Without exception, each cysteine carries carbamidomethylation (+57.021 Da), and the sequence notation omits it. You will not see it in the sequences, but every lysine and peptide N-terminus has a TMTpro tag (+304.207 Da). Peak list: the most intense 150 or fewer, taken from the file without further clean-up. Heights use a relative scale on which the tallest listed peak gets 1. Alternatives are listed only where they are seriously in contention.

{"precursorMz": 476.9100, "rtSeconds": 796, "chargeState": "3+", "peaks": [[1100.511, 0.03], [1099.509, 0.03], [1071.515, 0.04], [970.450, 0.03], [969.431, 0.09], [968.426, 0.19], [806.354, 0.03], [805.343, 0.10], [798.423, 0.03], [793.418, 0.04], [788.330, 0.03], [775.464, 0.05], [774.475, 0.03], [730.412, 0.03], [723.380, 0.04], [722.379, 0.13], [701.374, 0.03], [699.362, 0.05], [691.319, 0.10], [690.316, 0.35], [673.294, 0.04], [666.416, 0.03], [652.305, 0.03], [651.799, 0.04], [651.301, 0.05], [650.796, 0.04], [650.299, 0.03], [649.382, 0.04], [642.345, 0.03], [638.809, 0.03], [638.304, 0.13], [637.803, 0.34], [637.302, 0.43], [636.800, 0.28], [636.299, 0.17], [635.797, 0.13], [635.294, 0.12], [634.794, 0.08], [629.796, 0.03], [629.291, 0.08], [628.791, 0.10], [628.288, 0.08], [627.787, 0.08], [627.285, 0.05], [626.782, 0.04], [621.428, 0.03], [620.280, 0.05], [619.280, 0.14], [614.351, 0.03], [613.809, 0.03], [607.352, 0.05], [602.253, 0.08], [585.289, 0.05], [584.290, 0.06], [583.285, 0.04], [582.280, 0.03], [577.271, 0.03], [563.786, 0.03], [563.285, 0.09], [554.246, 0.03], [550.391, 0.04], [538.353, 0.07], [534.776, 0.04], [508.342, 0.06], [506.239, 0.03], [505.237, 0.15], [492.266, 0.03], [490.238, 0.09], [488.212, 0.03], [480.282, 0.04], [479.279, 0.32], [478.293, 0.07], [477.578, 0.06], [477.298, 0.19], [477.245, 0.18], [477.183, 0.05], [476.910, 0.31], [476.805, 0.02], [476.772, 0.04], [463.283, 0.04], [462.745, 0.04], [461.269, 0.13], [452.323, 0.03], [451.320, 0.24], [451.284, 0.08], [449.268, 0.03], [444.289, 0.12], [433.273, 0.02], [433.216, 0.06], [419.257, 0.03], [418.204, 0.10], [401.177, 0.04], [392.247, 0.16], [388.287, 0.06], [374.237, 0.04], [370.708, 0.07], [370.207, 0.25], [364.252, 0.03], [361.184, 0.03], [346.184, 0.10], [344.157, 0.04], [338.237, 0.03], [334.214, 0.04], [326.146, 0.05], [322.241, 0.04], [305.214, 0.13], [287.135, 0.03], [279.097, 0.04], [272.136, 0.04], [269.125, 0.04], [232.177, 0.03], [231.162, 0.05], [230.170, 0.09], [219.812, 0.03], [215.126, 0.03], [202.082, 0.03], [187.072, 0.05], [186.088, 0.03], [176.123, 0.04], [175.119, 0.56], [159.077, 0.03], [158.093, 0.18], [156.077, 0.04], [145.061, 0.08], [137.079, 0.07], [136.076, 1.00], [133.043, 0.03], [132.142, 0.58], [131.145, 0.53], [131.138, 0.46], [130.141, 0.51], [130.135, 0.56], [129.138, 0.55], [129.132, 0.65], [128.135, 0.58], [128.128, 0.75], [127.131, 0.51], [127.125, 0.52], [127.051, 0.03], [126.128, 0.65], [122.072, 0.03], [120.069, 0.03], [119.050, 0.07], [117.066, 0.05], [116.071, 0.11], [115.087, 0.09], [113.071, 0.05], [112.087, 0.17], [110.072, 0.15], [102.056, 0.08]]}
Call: RYDANSGGER
Match confidence: 99%
Next best: -
Modified residues: only the fixed ones; Molecular formula: C52[13C]7H94N18[15N]2O21; Calculated monoisotopic mass: 1427.7078 Da; Mass error: +0.3 ppm; Share of listed intensity explained: 65%; Bonds covered: 9 of 9
Ion assignments:
ion	m/z
imm. E	102.056
imm. R-NH3	112.087
int(SG-CO)	117.066
reporter ion	126.128
int(SG-H2O)	127.051
reporter ion	127.125
reporter ion	127.131
reporter ion	128.128
reporter ion	128.135
reporter ion	129.132
reporter ion	129.138
reporter ion	130.135
reporter ion	130.141
reporter ion	131.138
reporter ion	131.145
reporter ion	132.142
imm. Y	136.076
imm. Y M+1	137.079
int(SG)	145.061
y1-NH3	158.093
int(DA-CO)	159.077
y1	175.119
y1 M+1	176.123
int(AN)	186.088
int(DA)	187.072
int(NS)	202.082
b1²⁺	231.162
int(YD)	279.097
y2-NH3	287.135
tag ion	305.214
y3-NH3	344.157
y3	361.184
b3²⁺	370.207
b3²⁺ M+1	370.708
y4-NH3	401.177
y4	418.204
b5²⁺	462.745
parent³⁺	476.910
parent³⁺ M+1	477.245
parent³⁺ M+2	477.578
y5-NH3	488.212
y5	505.237
y5 M+1	506.239
b7²⁺	534.776
b8²⁺	563.285
b8²⁺ M+1	563.786
y6-NH3	602.253
b2-NH3	607.352
y6	619.280
y6 M+1	620.280
y7-NH3	673.294
y7	690.316
y7 M+1	691.319
b3-NH3	722.379
b3-NH3 M+1	723.380
b4-NH3	793.418
y8	805.343

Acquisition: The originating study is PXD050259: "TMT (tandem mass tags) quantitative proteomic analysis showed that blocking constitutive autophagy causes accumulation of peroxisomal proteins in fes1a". The sample comes from Arabidopsis thaliana. Recorded for this sample: material: seedlings; medium: MS solid medium. Digestion: trypsin. The fragmentation method was HCD, and the measurements were made on Q Exactive HF.